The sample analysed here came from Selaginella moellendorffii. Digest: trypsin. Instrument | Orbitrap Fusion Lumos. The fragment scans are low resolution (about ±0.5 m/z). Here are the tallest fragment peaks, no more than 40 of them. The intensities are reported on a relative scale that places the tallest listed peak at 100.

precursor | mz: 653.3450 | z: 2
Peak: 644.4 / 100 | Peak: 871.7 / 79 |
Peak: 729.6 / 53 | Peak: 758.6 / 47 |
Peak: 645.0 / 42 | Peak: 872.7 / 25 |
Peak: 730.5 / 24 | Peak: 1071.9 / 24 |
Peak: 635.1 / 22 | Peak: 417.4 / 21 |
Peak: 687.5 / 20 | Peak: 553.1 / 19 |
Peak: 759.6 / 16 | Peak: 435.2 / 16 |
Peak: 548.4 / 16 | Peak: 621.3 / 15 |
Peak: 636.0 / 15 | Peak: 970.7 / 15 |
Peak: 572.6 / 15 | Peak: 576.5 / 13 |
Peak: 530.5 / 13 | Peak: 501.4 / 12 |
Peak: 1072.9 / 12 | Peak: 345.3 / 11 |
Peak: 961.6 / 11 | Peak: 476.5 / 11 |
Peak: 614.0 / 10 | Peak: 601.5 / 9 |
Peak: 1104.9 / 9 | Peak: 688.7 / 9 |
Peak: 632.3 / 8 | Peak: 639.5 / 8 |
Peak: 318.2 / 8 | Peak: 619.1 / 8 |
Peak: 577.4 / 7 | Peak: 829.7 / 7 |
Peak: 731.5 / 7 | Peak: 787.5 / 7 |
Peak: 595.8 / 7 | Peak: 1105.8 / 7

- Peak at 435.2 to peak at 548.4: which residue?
  The spacing comes out at 113.2. That corresponds to leucine or isoleucine (L/I), residue mass 113.1.

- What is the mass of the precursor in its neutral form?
  1304.675 Da, the result of (m/z minus 1.00728) times 2.

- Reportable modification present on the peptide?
  Yes - oxidation on M2.

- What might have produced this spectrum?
  SM[+15.9949]TVIADAGVGLR
P(correct): 99%
Could also be: none

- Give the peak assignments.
  345.3 y3 +GLR
501.4 y5 +GV
572.6 y6 +A
687.5 y7 +D
758.6 y8 +A
871.7 y9 +I
970.7 y10 +V
1071.9 y11 +T
435.2 b4
548.4 b5 +I
961.6 b10
318.2 b3-18
417.4 b4-18
530.5 b5-18
601.5 b6-18
787.5 b8-18
644.4 precursor-18(2+)
688.7 y7+i
759.6 y8+i
872.7 y9+i
1072.9 y11+i

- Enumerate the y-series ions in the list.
  y3, y5, y6, y7, y8, y9, y10 and y11.

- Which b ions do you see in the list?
  b4, b5 and b10.

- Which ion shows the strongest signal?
  The annotation at m/z 644.4 is precursor-18(2+), which stands for the whole peptide after loss of water.